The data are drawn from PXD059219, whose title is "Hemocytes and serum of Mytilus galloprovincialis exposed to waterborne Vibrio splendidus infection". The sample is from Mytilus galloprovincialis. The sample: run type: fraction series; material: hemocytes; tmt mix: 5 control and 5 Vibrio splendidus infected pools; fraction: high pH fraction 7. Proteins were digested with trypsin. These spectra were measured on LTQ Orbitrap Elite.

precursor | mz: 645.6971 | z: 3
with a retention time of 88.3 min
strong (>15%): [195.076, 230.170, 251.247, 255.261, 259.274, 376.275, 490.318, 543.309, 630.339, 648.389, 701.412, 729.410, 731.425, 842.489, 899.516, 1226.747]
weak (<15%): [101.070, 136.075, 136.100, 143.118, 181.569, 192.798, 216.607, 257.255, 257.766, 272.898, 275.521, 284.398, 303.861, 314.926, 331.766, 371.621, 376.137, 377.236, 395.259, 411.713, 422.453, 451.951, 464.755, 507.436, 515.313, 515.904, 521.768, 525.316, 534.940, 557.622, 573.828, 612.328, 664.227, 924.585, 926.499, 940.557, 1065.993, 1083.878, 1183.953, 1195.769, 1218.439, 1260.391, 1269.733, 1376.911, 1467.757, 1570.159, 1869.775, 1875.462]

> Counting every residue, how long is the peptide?
It contains 14 residues.

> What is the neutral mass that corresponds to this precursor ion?
1934.069 Da, from (m/z − 1.00728) × 3.

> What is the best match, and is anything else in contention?
(+229.16)-QGQSVIGLQM(+15.99)GTNK(+229.16) [99%]

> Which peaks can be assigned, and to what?
101.07 is imm Q | 230.17 is whole tag | 376.28 is y1 | 490.32 is y2 | 515.31 is a3 | 543.31 is b3 | 612.33 is b4-18 | 630.34 is b4 | 648.39 is y4 | 701.41 is a5 | 729.41 is b5 | 731.43 is y5-64 | 842.49 is b6 | 899.52 is b7

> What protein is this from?
Transgelin (MGAL_10B074503, A0A8B6CWL2), residues 163 to 176.

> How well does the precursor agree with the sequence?
By calculation the m/z is 645.6960, which means an error of +1.7 ppm.